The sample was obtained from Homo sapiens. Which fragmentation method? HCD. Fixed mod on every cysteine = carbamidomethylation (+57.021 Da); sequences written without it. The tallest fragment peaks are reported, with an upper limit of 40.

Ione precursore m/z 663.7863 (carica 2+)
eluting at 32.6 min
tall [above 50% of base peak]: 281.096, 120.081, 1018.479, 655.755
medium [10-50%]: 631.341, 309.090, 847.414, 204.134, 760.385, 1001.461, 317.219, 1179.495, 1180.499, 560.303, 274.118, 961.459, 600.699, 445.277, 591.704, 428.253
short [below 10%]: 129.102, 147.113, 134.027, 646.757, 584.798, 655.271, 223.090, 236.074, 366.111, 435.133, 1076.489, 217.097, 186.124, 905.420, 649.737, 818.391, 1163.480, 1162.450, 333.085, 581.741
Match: FCGNSEADQLGK at M+1
Estimated confidence: likely
Not ruled out: FCGN[+0.9840]SEADQLGK [unlikely]
Either deamidation, or the instrument picked a heavier isotope.
Protein match: Cyclin-dependent kinase 4 (CDK4, P11802); Residues: 214-225
Fragment matches, taking the likeliest candidate: 147.113: y1, 204.134: y2, 317.219: y3, 445.277: y4, 560.303: y5, 631.341: y6, 760.385: y7, 847.414: y8, 961.459: y9, 1018.479: y10, 129.102: y1-H2O, 186.124: y2-H2O, 428.253: y4-NH3, 1001.461: y10-NH3, 1162.450: b11-NH3, 120.081: Imm-F